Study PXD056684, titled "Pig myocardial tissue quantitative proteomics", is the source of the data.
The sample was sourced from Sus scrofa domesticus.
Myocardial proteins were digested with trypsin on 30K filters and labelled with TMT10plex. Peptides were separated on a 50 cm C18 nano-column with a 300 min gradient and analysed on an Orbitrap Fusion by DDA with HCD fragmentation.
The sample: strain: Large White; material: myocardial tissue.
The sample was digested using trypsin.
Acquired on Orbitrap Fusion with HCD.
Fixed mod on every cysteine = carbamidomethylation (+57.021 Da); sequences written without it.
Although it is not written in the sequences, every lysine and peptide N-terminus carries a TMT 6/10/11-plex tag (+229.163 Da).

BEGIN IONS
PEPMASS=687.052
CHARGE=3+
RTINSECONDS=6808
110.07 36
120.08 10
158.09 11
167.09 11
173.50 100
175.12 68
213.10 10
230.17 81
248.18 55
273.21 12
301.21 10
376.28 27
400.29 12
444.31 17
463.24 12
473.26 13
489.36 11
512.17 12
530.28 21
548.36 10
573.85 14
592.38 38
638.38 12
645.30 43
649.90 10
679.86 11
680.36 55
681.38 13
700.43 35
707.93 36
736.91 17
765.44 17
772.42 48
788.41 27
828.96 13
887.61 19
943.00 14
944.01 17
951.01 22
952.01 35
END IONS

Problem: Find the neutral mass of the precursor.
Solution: The m/z less the proton mass (1.00728), all multiplied by 3, is 2058.134 Da.

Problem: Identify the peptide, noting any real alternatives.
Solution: ANDDLKEN[+0.9840]IAIVER
Estimated confidence: 98%

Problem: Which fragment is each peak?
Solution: 158.09 [y(1)-NH3], 175.12 [y(1)], 230.17 [cleaved tag], 273.21 [a(1)], 301.21 [b(1)], 530.28 [b(3)], 645.30 [b(4)], 680.36 [b(8)^2], 681.38 [precursor-NH3^3], 700.43 [y(6)], 707.93 [y(10)^2], 736.91 [b(9)^2], 765.44 [y(11)^2], 772.42 [b(10)^2], 828.96 [b(11)^2]

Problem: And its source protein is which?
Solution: Myosin-7 (MYH7, P79293), residues 1663 to 1676 (shared; other genes: 13).

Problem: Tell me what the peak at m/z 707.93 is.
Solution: The peak at m/z 707.93 belongs to y(10)^2, i.e. the last 10 residues (LKENIAIVER), charge 2+.